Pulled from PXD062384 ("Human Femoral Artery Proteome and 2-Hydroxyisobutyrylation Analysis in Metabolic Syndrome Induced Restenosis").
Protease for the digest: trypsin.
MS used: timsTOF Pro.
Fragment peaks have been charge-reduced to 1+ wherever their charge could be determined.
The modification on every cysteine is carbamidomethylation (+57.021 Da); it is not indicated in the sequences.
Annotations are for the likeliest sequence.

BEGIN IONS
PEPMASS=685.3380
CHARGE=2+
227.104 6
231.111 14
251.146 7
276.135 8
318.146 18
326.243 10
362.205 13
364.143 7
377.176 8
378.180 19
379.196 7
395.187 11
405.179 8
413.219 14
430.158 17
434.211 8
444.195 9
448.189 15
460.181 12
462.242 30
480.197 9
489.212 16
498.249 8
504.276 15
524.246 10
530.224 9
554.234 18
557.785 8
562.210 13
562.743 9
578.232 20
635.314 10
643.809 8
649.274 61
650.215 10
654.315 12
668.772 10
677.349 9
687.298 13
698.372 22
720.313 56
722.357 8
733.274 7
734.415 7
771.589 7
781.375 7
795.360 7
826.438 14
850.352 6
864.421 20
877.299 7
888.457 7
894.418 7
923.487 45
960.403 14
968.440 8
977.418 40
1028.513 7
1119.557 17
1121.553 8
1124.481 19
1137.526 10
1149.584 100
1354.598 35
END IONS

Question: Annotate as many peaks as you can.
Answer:
b3+	318.146
y7++	462.242
y3+	498.249
y5+	698.372
y6+	826.438
y7+	923.487
y9+	1149.584

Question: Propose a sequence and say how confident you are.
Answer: {"GYPEPQVTWHR": "almost certain, 99%"}